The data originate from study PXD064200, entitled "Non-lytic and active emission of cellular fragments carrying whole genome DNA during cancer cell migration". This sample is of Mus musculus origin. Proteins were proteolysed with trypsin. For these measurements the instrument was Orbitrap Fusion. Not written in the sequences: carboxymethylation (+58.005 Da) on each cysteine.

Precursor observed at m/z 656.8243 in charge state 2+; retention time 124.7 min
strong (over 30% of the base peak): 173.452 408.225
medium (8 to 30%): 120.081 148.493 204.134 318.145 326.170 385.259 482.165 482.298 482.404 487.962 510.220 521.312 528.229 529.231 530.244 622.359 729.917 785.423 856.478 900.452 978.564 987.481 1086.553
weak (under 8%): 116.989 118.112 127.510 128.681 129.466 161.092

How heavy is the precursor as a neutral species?
First m/z − 1.00728, then × 2: 1311.634 Da.

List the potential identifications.
(pyro)-QLTSDYTIGFGK
Reliability: high
Other possibilities: none close

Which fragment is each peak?
mz,ion
120.081,immonium F
204.134,y2
326.170,b3
408.225,y4
510.220,b5-H2O
521.312,y5
528.229,b5
622.359,y6
785.423,y7
900.452,y8
987.481,y9

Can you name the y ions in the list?
y2, y4, y5, y6, y7, y8 and y9.